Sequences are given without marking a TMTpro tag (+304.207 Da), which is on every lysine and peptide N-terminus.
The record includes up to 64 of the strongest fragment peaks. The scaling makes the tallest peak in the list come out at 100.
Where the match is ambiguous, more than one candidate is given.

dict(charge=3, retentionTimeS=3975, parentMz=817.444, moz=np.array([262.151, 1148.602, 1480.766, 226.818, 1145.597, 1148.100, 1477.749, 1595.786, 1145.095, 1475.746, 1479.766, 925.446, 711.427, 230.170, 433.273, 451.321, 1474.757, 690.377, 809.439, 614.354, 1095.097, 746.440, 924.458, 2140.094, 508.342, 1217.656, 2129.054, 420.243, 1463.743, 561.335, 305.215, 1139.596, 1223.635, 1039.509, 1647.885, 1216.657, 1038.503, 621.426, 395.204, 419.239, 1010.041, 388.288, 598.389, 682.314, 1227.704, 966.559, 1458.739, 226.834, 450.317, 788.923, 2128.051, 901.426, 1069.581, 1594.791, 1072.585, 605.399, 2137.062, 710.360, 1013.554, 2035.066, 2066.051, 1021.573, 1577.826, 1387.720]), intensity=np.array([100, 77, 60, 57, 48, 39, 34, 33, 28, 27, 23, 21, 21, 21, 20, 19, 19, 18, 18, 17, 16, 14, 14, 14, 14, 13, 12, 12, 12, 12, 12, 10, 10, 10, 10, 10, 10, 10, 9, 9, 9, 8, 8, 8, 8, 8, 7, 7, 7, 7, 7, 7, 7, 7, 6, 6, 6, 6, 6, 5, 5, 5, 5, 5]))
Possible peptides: {"QQEIAFSDKLYAADSR": "almost certain, 99%"}
Formula: C96[13C]14H174N24[15N]4O34
Monoisotopic mass: 2449.3098 Da
Intensity explained: 23%
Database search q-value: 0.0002
Observed mass: 2449.310 Da
Annotated peaks:
- 262.151: y2
- 682.314: y6
- 1227.704: y8
- 614.354: y8^2
- 788.923: y11^2
- 1647.885: y12
- 433.273: b1
- 561.335: b2
- 690.377: b3
- 1021.573: b6
- 1223.635: b8
- 966.559: b11^2
- 1095.097: b14^2
- 305.215: tag ion

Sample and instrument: The enzyme used for digestion was trypsin. MS instrument: Orbitrap Fusion Lumos.